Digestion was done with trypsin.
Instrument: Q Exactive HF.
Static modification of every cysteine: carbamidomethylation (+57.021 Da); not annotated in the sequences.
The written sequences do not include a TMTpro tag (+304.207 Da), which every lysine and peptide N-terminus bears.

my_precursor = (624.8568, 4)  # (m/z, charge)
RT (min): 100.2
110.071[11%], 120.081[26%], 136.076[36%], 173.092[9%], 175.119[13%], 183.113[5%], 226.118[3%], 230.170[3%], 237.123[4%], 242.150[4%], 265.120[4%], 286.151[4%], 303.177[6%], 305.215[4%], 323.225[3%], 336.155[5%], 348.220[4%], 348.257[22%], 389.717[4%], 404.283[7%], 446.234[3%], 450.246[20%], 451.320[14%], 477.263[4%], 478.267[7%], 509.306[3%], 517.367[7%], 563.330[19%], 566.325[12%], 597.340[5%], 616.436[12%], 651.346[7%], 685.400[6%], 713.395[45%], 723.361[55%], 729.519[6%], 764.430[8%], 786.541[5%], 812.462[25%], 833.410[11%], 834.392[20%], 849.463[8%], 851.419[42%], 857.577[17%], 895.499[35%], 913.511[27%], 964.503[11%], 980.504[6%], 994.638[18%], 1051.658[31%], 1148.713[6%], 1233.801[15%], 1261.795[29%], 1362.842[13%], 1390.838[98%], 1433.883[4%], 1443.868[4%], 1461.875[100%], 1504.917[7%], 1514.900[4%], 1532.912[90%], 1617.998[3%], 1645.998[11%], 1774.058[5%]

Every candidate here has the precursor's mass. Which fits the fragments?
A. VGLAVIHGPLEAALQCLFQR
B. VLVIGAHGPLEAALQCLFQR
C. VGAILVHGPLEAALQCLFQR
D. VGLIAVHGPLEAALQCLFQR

VLVIGAHGPLEAALQCLFQR, choice B. Series b and y, matched ions: 18 for A, 22 for B, 18 for C and 18 for D.

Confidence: secure
What each peak is:
110.071	imm H
120.081	imm F
175.119	y1
242.150	internal LQ
286.151	y2-NH3
303.177	y2
305.215	intact tag
404.283	b1
450.246	y3
517.367	b2
563.330	y4
616.436	b3
723.361	y5
729.519	b4
786.541	b5
834.392	y6-NH3
851.419	y6
857.577	b6
964.503	y7
994.638	b7
1051.658	b8
1148.713	b9
1233.801	a10
1261.795	b10
1362.842	a11
1390.838	b11
1433.883	a12
1443.868	b12-H2O
1461.875	b12
1504.917	a13
1514.900	b13-H2O
1532.912	b13
1617.998	a14
1645.998	b14
1774.058	b15